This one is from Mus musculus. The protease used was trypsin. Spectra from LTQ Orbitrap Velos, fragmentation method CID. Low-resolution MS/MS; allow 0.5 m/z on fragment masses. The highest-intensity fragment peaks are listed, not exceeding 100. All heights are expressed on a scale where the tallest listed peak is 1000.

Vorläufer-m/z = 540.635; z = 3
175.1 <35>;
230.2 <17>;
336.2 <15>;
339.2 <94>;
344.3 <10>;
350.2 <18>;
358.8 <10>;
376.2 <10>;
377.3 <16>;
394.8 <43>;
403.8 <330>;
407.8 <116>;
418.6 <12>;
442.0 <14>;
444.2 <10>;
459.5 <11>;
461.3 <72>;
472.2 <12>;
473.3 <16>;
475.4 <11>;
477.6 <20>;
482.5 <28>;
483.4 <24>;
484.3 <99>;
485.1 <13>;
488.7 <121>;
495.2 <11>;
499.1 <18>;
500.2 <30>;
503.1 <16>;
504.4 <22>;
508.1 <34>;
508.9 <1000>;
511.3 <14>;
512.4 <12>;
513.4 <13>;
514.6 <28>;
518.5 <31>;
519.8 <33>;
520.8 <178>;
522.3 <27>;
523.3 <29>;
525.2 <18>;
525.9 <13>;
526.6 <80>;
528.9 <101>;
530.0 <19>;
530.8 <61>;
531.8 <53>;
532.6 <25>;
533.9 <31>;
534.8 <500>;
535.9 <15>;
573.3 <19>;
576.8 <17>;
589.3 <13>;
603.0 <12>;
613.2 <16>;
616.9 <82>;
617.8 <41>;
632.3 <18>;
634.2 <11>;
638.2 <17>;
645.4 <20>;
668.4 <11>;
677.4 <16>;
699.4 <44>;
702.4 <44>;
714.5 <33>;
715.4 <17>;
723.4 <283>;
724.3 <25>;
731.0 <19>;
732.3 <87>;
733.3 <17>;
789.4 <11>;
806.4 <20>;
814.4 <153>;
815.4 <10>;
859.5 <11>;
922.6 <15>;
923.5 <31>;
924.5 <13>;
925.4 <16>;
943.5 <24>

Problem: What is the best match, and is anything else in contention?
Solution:
  [+229.1629]-RLAEDEAFQRR | high, 99%

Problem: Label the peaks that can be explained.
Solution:
- 175.1: y1
- 339.2: y5²⁺
- 806.4: y6
- 403.8: y6²⁺
- 461.3: y7²⁺
- 699.4: b4
- 814.4: b5
- 407.8: b5²⁺
- 943.5: b6
- 723.4: b10²⁺
- 534.8: precursor-H2O³⁺
- 815.4: b5 isotope

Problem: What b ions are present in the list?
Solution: b4, b5, b6 and b10.